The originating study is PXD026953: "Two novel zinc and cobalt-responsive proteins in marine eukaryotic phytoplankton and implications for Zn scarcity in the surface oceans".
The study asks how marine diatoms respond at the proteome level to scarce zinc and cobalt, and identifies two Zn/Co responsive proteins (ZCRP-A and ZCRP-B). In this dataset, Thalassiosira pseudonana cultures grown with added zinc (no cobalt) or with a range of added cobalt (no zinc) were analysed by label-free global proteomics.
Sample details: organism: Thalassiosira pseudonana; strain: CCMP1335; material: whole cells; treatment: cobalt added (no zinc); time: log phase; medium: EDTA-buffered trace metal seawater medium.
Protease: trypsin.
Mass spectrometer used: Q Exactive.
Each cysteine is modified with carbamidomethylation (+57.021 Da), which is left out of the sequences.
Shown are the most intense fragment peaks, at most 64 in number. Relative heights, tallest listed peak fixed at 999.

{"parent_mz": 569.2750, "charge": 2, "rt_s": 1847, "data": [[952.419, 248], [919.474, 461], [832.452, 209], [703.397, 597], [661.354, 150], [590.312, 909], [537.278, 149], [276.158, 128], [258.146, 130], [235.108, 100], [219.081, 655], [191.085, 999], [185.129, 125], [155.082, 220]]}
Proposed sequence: M[+15.9949]ASELGGTVEK
Est. probability: 0.99
Other possibilities: n/a
PTMs: oxidation on M1; Monoisotopic mass: 1136.5383 Da; Precursor error: -2.5 ppm; Explained intensity: 88%; Bond coverage: 5 of 10; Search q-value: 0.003; Order not shown by the fragments: M1-A2, G6-V9, E10-K11
Matched peaks: 276.158 y2+ | 590.312 y6+ | 703.397 y7+ | 832.452 y8+ | 919.474 y9+ | 219.081 b2+ | 258.146 y2-H2O+ | 155.082 b2-CH4SO+ | 191.085 a2+ | 537.278 prec-CH4SO++